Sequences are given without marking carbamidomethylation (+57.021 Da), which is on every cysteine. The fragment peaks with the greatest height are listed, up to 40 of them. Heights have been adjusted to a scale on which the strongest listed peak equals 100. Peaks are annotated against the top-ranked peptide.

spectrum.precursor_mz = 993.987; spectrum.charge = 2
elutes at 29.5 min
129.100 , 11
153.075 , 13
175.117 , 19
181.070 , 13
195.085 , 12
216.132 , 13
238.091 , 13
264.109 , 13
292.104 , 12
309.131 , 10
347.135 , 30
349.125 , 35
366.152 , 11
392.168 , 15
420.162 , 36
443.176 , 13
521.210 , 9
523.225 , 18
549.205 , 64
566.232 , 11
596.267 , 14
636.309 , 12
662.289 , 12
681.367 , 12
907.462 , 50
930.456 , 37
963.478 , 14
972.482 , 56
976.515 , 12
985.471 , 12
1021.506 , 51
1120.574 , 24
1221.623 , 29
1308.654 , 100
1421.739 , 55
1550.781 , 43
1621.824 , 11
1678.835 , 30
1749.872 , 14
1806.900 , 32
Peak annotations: 1308.65: y11; 1421.74: y12; 1021.51: y8; 907.46: y7; 1550.78: y13; 1806.90: y17; 1678.84: y15; 1221.62: y10; 1120.57: y9; 175.12: y1; 1749.87: y16; 216.13: internal-SK; 238.09: b2; 153.08: a1; 181.07: b1; 985.47: p-NH3++; 681.37: y5; 1621.82: y14; 566.23: b6; 366.15: b4; 309.13: b3
Match: (carb)-HGAGAEISTVNPEQYSKR (confidence 99%)
Modified residues: carbamylation on the N-terminus; Chemical formula: C83H131N27O30; Matched intensity: 57%; Cleavages seen: 13 of 17; Stretches of unproven order: P12-E13, Q14-K17

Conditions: Taxon: Homo sapiens. The sample: clinical group: histologically normal; time: adult; material: natural killer cells; extract: basic reversed-phase peptide fractionation; method: basic reversed-phase fractionation, LTQ Orbitrap Elite; fraction: 21. Proteins were subjected to digestion with trypsin. Spectra were acquired by HCD fragmentation.